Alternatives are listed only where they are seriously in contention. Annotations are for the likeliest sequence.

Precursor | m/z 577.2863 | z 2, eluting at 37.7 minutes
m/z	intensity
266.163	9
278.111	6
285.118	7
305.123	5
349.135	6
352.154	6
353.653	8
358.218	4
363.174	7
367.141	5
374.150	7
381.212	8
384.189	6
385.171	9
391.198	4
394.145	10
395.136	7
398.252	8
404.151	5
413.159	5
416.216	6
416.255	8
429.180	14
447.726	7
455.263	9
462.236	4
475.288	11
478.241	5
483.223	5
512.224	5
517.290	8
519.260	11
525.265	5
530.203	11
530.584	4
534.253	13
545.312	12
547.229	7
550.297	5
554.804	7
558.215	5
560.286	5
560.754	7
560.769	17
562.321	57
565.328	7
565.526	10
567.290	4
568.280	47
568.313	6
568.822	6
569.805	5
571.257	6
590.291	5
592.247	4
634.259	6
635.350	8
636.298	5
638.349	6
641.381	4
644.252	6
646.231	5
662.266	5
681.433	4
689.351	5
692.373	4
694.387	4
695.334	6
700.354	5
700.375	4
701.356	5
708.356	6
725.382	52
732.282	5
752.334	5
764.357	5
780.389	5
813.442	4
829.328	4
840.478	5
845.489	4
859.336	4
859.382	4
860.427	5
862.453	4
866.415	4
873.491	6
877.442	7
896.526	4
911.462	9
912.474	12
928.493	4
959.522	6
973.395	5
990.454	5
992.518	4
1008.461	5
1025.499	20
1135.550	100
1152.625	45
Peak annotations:
475.288: y4
562.321: y5
725.382: y6
911.462: y7
1025.499: y8
429.180: b3
592.247: b4
708.356: y6-NH3
447.726: y7-NH3++
1008.461: y8-NH3
662.266: b5-NH3
568.280: p-H2O++
416.216: internal STNI
Matches:
1. QNWYSTNIK - 99%
Monoisotopic mass: 1152.5564 Da
Bonds covered: 5 of 8
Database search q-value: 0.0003
Residues whose order the peaks leave open: T6-K9

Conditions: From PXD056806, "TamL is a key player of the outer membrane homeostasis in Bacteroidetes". Biological source: Flavobacterium johnsoniae. Conditions of this sample: medium: CYE medium. Proteins were proteolysed with trypsin. For these measurements the instrument was timsTOF Pro.